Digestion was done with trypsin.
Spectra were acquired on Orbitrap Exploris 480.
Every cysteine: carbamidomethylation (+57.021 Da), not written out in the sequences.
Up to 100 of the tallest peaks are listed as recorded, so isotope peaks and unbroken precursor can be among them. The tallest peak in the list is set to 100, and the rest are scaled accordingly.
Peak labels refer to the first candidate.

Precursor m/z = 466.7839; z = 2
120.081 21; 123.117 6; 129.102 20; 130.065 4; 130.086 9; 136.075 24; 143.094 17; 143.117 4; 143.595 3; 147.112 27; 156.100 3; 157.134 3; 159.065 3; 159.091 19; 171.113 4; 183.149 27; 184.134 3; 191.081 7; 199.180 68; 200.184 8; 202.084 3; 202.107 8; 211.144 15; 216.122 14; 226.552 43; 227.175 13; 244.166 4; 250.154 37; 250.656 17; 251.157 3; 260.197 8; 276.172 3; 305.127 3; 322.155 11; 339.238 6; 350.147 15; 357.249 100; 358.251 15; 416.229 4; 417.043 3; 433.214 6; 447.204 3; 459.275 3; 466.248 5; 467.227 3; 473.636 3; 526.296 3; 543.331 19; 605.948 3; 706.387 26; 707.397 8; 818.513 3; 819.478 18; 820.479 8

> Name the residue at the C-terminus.
K, lysine.

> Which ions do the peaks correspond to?
y1-H2O 129.102
y1-NH3 130.086
Y immonium 136.075
y1 147.112
W immonium 159.091
int(PI-CO) 183.149
a2 199.180
a2 isotope 200.184
int(PI) 211.144
b2 227.175
y2 260.197
int(YW-CO) 322.155
y3-H2O 339.238
int(YW) 350.147
y3 357.249
y3 isotope 358.251
int(YWP) 447.204
y4-NH3 526.296
y4 543.331
y5 706.387
y6 819.478
y6 isotope 820.479

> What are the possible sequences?
LLYWPIK (near certain, 99%)

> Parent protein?
Uncharacterized protein (CBS1_10085, A0AAE5XDH5), residues 274 to 280.

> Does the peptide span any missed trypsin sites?
It has none.

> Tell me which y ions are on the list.
y1, y2, y3, y4, y5 and y6.